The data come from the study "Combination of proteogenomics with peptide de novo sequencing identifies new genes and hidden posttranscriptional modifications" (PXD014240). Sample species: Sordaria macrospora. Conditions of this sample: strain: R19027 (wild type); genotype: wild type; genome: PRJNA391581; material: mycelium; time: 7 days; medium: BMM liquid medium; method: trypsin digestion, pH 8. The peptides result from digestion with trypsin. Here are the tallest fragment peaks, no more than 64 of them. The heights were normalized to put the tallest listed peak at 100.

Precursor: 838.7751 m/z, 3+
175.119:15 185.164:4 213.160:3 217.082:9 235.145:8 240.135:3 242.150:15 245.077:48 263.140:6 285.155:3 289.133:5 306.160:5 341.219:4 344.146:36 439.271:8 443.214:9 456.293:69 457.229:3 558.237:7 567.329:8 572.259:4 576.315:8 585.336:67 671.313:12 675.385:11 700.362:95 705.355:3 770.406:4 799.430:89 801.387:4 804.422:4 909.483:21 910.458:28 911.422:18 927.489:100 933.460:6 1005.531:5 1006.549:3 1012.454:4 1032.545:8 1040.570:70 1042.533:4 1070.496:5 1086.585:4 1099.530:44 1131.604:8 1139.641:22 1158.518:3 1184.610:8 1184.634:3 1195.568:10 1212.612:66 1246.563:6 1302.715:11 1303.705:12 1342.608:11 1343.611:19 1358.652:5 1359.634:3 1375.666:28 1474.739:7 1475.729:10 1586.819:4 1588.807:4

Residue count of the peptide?
22 residues in total.

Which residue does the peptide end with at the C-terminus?
Arginine (R)

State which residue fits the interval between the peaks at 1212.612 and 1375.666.
The observed gap, 163.054, agrees with the residue mass of tyrosine (Y), 163.063.

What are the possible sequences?
- DEVVDLEKNGIYVIQVDEPALR (prob. 99%)

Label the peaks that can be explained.
* 175.119 = y1
* 185.164 = int. VI-CO
* 213.160 = int. VI
* 217.082 = a2
* 235.145 = int. YV-CO
* 242.150 = int. IQ
* 245.077 = b2
* 263.140 = int. YV
* 285.155 = int. NGI
* 341.219 = int. VIQ
* 344.146 = b3
* 439.271 = y4-NH3
* 443.214 = b4
* 456.293 = y4
* 457.229 = int. VDLE
* 558.237 = b5
* 567.329 = y5-H2O
* 585.336 = y5
* 700.362 = y6
* 799.430 = y7
* 909.483 = y8-H2O
* 910.458 = b8-H2O
* 927.489 = y8
* 1040.570 = y9
* 1099.530 = b10
* 1139.641 = y10
* 1184.610 = a11
* 1212.612 = b11
* 1302.715 = y11
* 1358.652 = b12-NH3
* 1375.666 = b12
* 1474.739 = b13

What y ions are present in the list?
y1, y4, y5, y6, y7, y8, y9, y10 and y11.

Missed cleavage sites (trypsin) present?
1 skipped, after K8.